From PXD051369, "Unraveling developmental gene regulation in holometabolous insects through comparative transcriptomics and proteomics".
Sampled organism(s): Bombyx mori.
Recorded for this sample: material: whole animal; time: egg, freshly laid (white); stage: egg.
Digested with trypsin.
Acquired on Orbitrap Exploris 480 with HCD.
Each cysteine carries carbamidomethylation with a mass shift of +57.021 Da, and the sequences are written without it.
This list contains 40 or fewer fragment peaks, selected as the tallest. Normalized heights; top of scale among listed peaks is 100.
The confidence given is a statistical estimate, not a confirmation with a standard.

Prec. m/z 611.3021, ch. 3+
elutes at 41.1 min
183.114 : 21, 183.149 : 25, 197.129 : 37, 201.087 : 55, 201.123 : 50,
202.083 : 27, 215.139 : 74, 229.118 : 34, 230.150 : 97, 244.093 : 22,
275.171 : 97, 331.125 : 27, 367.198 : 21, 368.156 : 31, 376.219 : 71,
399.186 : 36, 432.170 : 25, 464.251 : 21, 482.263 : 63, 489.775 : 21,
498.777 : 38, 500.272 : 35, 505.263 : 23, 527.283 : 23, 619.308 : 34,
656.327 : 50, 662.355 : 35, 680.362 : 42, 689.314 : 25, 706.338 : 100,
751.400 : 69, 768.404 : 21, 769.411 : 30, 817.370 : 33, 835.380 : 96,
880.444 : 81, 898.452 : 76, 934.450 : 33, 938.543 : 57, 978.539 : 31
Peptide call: EIKEPTAEVESNETKQ 0.99
Theoretical neutral mass: 1830.8847 Da | Explained intensity: 76% | Bonds covered: 9 of 15 | Protein's organism: Bombyx mori | Residues whose order the peaks leave open: E1-E4, P5-A7, K15-Q16
Marked peaks:
internal AE	201.087
internal EV-CO	201.123
internal SN	202.083
a2	215.139
internal EV	229.118
internal TK	230.150
internal NE	244.093
y2	275.171
internal ESN	331.125
y3	376.219
internal EPTA	399.186
internal SNET	432.170
b4-H2O	482.263
b4	500.272
y4	505.263
y5	619.308
b6-H2O	680.362
y6-NH3	689.314
y6	706.338
b7-H2O	751.400
b7	769.411
y7-H2O	817.370
y7	835.380
b8-H2O	880.444
b8	898.452
y8	934.450